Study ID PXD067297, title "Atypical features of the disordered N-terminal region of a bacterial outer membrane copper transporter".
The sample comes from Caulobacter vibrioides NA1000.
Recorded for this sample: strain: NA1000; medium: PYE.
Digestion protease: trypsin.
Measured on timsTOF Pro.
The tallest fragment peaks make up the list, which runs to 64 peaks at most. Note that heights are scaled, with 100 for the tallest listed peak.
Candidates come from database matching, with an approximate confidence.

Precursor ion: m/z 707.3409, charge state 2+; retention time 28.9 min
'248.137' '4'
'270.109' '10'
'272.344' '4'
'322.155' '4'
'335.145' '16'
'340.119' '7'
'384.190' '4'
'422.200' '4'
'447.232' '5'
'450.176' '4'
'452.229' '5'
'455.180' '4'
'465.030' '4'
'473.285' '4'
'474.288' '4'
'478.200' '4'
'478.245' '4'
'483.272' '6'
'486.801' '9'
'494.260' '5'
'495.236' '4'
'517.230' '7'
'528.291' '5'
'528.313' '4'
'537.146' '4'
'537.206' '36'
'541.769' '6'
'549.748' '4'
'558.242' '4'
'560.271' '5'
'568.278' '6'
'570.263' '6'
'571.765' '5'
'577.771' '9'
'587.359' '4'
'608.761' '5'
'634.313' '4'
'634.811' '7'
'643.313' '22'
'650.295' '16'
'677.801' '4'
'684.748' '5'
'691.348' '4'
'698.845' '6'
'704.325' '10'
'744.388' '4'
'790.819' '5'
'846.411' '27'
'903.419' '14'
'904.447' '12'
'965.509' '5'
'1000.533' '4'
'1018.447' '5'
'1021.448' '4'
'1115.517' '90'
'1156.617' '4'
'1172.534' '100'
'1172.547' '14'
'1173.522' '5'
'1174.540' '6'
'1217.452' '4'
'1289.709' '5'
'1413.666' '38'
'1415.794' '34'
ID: GAIGPDGPVLSDC(+57.02)R
Posterior probability: 99%
Monoisotopic mass: 1412.6718 Da
Precursor error: -3.2 ppm
Share of listed intensity explained: 55%
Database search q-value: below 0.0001
Protein: HTH LytTR-type domain-containing protein (CC_0551, Q9AAP5)
Protein's organism: Caulobacter vibrioides
Neutral mass: 1412.667 Da
Residues whose order the peaks leave open: G1-A2, P8-V9, C13-R14
Matched peaks: int GPD (270.11), y2 (335.15), y3 (450.18), y8(2+) (452.23), y4 (537.21), y10-NH3(2+) (549.75), b7 (568.28), y11-H2O(2+) (577.77), y12-H2O(2+) (634.31), y12-NH3(2+) (634.81), y12(2+) (643.31), y5 (650.30), y7 (846.41), y8 (903.42), y9 (1018.45), y10 (1115.52), y11 (1172.53)